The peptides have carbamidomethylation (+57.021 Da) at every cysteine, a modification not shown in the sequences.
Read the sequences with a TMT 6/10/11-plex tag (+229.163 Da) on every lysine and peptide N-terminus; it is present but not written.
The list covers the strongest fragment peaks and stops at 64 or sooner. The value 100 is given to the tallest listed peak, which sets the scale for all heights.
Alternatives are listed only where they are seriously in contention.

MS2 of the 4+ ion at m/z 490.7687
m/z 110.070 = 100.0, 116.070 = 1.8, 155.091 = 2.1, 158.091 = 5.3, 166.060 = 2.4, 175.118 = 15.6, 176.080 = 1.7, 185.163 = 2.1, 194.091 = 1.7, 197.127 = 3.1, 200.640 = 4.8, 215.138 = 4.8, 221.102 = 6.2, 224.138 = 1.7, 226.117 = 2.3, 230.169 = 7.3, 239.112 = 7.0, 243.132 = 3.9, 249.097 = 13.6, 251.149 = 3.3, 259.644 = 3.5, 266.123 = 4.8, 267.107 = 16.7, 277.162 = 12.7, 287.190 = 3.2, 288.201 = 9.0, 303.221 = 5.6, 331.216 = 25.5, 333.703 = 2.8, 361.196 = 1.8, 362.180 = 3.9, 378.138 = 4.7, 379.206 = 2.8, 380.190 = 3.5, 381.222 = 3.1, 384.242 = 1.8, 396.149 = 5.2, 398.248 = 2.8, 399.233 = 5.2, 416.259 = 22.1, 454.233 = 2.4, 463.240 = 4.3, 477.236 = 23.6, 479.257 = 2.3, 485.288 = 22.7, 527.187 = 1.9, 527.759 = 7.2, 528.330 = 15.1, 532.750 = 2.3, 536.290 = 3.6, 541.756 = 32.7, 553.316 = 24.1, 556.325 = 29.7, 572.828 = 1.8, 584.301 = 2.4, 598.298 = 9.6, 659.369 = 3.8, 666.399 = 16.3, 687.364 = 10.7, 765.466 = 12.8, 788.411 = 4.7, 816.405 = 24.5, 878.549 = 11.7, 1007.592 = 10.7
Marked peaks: 175.118 [y1 +R] | 288.201 [y2 +L] | 416.259 [y3 +Q] | 553.316 [y4 +H] | 277.162 [y4^2+] | 666.399 [y5 +L] | 333.703 [y5^2+] | 765.466 [y6 +V] | 878.549 [y7 +L] | 1007.592 [y8 +E] | 572.828 [y9^2+ +H] | 331.216 [b1 +T] | 485.288 [b3 +PG] | 556.325 [b4 +A] | 687.364 [b5 +M] | 816.405 [b6 +E] | 477.236 [b7^2+ +H] | 541.756 [b8^2+ +E] | 598.298 [b9^2+ +L] | 158.091 [y1-NH3] | 398.248 [y3-H2O] | 399.233 [y3-NH3] | 536.290 [y4-NH3] | 532.750 [b8-H2O^2+] | 303.221 [a1] | 528.330 [a4] | 659.369 [a5] | 788.411 [a6] | 215.138 [internal EL-CO] | 226.117 [internal PGA] | 239.112 [internal EH-CO] | 243.132 [internal EL] | 249.097 [internal EH-H2O] | 251.149 [internal LH] | 266.123 [internal HQ] | 267.107 [internal EH] | 362.180 [internal HEL-H2O] | 378.138 [internal EHE-H2O] | 379.206 [internal LHQ] | 380.190 [internal HEL] | 396.149 [internal EHE] | 479.257 [internal HELV] | 527.187 [internal MEHE] | 110.070 [imm H] | 230.169 [intact tag]
Top hit: TPGAMEHELVLHQLR, probability 0.99
Modifications: only the fixed ones; Theoretical neutral mass: 1959.0563 Da; Mass error: -5.4 ppm; Intensity explained: 91%; Bond coverage: 13 of 14; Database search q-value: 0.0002; Observed mass: 1959.046 Da; Residues whose order the peaks leave open: P2-G3

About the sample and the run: Peptides were generated by digestion with trypsin. Fragmentation type: HCD.